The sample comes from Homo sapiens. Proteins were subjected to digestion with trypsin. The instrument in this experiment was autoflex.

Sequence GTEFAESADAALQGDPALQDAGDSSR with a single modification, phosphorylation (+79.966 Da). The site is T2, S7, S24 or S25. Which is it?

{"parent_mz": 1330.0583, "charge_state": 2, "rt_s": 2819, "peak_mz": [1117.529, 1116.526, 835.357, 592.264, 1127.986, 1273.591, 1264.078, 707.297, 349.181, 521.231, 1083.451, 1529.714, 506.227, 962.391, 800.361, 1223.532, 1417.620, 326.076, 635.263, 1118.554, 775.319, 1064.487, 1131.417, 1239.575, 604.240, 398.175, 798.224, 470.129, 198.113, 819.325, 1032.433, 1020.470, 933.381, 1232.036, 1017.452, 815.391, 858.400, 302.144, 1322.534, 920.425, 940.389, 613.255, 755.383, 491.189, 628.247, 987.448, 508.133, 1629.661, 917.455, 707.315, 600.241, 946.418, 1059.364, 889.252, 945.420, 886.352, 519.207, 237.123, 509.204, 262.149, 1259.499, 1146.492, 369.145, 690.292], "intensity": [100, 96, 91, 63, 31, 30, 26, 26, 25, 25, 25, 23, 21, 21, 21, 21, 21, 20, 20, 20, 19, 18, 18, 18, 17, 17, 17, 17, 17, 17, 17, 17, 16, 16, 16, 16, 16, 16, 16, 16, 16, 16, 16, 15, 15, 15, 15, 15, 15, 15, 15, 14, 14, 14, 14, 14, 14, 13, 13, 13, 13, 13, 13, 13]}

Fits S7, not T2: b5 at 506.227 and b6 at 635.263. The modification must be on S7, not on S24, to fit y6 at 592.264, y8 at 835.357 and y11 at 1116.526. Fits S7, not S25: y6 at 592.264, y8 at 835.357 and y11 at 1116.526. The location is S7: GTEFAES[Phospho]ADAALQGDPALQDAGDSSR.

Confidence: 0.98
Assignments:
262.149: y2
349.181: y3
521.231: y5
592.264: y6
707.297: y7
835.357: y8
1116.526: y11
1529.714: y15
506.227: b5
635.263: b6
1059.364: b10
920.425: y19-H2O 2+
775.319: b8-H3PO4
1032.433: b11-H3PO4
1273.591: b13-H3PO4
1117.529: y11 M+1